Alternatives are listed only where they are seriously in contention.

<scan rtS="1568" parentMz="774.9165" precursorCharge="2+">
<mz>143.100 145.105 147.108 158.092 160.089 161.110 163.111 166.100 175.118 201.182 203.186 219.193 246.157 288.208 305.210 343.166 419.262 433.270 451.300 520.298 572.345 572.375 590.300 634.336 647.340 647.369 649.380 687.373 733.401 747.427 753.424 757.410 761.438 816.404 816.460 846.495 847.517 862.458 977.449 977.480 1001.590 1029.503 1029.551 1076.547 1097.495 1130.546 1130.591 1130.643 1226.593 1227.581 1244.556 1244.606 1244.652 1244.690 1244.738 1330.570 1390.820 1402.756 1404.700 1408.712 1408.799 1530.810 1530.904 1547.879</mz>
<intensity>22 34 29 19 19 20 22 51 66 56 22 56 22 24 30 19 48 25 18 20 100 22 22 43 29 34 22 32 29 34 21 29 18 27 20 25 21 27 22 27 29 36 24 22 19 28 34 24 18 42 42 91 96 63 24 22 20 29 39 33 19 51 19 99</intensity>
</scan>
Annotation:
175.12,y1 +R
246.16,y2 +A
572.35,y5 +VLN
687.37,y6 +D
1029.55,y9 +NVE
1130.59,y10 +T
419.26,b1 +(+304.21)-N
520.30,b2 +T
634.34,b3 +N
733.40,b4 +V
862.46,b5 +E
977.48,b6 +D
1076.55,b7 +V
158.09,y1-NH3
343.17,y3-NH3
305.21,whole tag
Plausible peptides:
* (+304.21)-NTNVEDVLNAR - 99%
Elemental formula: C57[13C]7H109N20[15N]O23 | Error: -1.7 ppm | Cleavages seen: 9 of 10 | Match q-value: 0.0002 | From protein: Coiled-coil domain-containing protein 43 (CCDC43, A0ABI7ZNJ7) | Residues: 193-203 | Organism: Felis catus | Observed mass: 1547.818 Da

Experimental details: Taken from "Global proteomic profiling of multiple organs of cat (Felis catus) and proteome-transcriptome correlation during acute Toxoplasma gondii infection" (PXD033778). The sample originates from Felis catus. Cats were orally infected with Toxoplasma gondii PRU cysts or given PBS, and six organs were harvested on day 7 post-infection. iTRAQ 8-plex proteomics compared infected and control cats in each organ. The sample: time: 7 days post-infection. Proteolysis was carried out with trypsin. Recorded on TripleTOF 5600.